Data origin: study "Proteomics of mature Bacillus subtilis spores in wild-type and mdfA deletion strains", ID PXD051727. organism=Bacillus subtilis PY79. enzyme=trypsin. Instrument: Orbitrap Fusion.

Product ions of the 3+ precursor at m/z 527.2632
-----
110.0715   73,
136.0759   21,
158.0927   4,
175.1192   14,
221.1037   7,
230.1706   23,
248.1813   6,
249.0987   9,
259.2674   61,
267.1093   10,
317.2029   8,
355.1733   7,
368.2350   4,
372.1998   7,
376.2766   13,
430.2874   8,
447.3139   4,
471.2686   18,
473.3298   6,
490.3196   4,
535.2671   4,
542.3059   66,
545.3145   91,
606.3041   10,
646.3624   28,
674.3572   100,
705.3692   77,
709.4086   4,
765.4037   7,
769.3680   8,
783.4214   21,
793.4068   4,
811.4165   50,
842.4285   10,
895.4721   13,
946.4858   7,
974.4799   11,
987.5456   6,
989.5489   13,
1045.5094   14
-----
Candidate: [+229.1629]-SLDEHYAVNM[+15.9949]R
Confidence: firm
Mods: a TMT 6/10/11-plex tag on the N-terminus and oxidation on M10 | Molecular formula: C64[13C]4H107N18[15N]O22S | Calculated mass: 1578.7663 Da | Intensity explained: 82% | Cleavages seen: 8 of 10 | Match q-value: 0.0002 | Protein: Uncharacterized oxidoreductase YjdA (yjdA, O31642) | Taxon: Bacillus subtilis | Stretches of unproven order: V8-M10
Identified fragments:
-----
110.0715   73 (imm H),
136.0759   21 (imm Y),
158.0927   4 (y1-NH3),
175.1192   14 (y1),
221.1037   7 (n/a),
230.1706   23 (whole tag),
248.1813   6 (n/a),
249.0987   9 (int. EH-H2O),
259.2674   61 (n/a),
267.1093   10 (int. EH),
317.2029   8 (b1),
355.1733   7 (n/a),
368.2350   4 (n/a),
372.1998   7 (y3-CH4SO),
376.2766   13 (n/a),
430.2874   8 (b2),
447.3139   4 (n/a),
471.2686   18 (y4-CH4SO),
473.3298   6 (n/a),
490.3196   4 (n/a),
535.2671   4 (y4),
542.3059   66 (y5-CH4SO),
545.3145   91 (b3),
606.3041   10 (y5),
646.3624   28 (a4),
674.3572   100 (b4),
705.3692   77 (y6-CH4SO),
709.4086   4 (n/a),
765.4037   7 (n/a),
769.3680   8 (y6),
783.4214   21 (a5),
793.4068   4 (b5-H2O),
811.4165   50 (b5),
842.4285   10 (y7-CH4SO),
895.4721   13 (n/a),
946.4858   7 (a6),
974.4799   11 (b6),
987.5456   6 (n/a),
989.5489   13 (n/a),
1045.5094   14 (b7)
-----